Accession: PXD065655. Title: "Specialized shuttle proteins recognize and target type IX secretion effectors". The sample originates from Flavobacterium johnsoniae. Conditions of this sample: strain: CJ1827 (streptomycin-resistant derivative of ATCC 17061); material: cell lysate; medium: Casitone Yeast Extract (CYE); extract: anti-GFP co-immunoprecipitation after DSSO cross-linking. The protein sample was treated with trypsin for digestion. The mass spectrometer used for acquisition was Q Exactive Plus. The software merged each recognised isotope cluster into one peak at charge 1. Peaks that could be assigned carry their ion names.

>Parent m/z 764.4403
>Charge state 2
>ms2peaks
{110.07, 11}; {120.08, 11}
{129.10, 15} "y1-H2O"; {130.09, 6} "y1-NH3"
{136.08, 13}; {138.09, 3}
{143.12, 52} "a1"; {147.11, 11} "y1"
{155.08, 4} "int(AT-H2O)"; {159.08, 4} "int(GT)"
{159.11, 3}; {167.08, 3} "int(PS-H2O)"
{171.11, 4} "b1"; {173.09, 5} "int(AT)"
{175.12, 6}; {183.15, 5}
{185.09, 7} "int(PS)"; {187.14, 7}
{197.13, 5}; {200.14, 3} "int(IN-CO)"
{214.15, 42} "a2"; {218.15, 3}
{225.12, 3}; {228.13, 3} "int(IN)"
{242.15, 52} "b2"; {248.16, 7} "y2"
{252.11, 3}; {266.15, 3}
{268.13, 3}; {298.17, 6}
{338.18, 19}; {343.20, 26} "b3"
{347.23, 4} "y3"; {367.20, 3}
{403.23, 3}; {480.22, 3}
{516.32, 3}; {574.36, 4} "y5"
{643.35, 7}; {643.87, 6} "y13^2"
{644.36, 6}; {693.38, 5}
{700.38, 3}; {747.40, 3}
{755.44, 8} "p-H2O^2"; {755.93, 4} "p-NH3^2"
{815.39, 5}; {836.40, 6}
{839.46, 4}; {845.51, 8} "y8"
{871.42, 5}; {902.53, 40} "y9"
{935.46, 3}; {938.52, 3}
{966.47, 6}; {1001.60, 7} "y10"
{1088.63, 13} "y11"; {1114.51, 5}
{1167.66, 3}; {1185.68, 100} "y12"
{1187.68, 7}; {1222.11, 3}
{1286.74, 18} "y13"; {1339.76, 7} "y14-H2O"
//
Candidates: {"[+57.0215]-LATPSVGGTINIVTK": "85%", "anything else": "15%"}
Calculated monoisotopic mass: 1526.8668 Da | Precursor mass error: -0.5 ppm | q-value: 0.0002 | Neutral mass: 1526.866 Da | Order taken from the database: G8-I10, N11-I12